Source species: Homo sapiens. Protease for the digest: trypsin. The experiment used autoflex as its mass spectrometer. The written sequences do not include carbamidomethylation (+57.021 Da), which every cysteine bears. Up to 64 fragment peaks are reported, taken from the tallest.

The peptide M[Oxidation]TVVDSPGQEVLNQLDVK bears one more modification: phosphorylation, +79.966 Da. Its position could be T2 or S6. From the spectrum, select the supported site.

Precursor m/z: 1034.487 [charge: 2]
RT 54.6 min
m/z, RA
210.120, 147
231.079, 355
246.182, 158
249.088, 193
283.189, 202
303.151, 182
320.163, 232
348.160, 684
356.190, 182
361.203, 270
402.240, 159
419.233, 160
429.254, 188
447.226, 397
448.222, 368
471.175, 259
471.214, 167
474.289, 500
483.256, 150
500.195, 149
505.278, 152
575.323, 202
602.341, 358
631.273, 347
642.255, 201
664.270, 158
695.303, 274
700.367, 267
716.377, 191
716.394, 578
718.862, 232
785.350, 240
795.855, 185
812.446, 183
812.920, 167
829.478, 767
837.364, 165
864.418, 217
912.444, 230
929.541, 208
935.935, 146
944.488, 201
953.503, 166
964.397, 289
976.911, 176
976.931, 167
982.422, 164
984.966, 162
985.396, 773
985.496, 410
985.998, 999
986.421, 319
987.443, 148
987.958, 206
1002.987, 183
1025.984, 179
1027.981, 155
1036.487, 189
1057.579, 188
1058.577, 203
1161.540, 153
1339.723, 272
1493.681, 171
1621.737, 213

Site assignment: S6 (M[Oxidation]TVVDS[Phospho]PGQEVLNQLDVK). ion(s): b3 at 348.160, b4 at 447.226 and y14 at 1621.737 | fits: S6 | does not fit: T2.

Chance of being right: 0.99
Peak labels:
246.182 → y2
361.203 → y3
474.289 → y4
602.341 → y5
716.394 → y6
829.478 → y7
1057.579 → y9
1339.723 → y12
1621.737 → y14
249.088 → b2
348.160 → b3
447.226 → b4
812.446 → y7-17
231.079 → b2-18
631.273 → b6-98
785.350 → b8-98
320.163 → a3
419.233 → a4
985.496 → p-98^2
1025.984 → p-17^2
356.190 → int. LNQ
471.214 → int. NQLD
1058.577 → y9+i